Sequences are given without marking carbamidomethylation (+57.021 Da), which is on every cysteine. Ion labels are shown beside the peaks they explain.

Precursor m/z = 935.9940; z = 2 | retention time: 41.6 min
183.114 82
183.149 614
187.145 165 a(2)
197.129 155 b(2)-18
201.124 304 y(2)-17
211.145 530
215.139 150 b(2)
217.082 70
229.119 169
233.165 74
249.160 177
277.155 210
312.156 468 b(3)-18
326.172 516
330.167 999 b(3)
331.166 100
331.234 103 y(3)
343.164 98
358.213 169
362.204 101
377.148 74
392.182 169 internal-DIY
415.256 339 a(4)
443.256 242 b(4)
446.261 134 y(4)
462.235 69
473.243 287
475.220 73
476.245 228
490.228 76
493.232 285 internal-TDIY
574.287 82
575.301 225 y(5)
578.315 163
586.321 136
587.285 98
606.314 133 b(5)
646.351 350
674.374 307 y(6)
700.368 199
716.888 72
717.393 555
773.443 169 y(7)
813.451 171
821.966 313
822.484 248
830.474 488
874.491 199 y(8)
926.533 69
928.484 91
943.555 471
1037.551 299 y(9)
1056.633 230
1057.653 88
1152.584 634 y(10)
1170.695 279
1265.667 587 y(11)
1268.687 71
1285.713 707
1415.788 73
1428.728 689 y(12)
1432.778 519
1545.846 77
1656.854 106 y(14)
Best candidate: LTDIYIDYTVVEDLAK
Reliability: 0.99
Not ruled out: -
Mods: none | Calculated mass: 1869.9612 Da | Explained intensity: 43% | Bond coverage: 12 of 15 | Neutral mass: 1869.973 Da | Order not fixed by the main ion series: L1-T2, L14-K16
Probably co-isolated: IDPLFNNIIIAGINSQK, charge 2, m/z 935.53; its peaks: 229.119 is b(2), 326.172 is b(3), 362.204 is y(3), 476.245 is y(4), 586.321 is b(5), 646.351 is y(6), 700.368 is b(6), 717.393 is y(7), 830.474 is y(8), 943.555 is y(9), 1170.695 is y(11)

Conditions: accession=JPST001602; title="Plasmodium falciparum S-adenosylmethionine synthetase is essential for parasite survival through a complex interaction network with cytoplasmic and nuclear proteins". Sample conditions: organism: Plasmodium falciparum; strain: NF54; extract: streptavidin pull-down of biotinylated proteins; method: nanoLC-MS/MS Orbitrap Exploris 480 DDA positive mode. Protein cleavage by trypsin. Fragmentation type: HCD.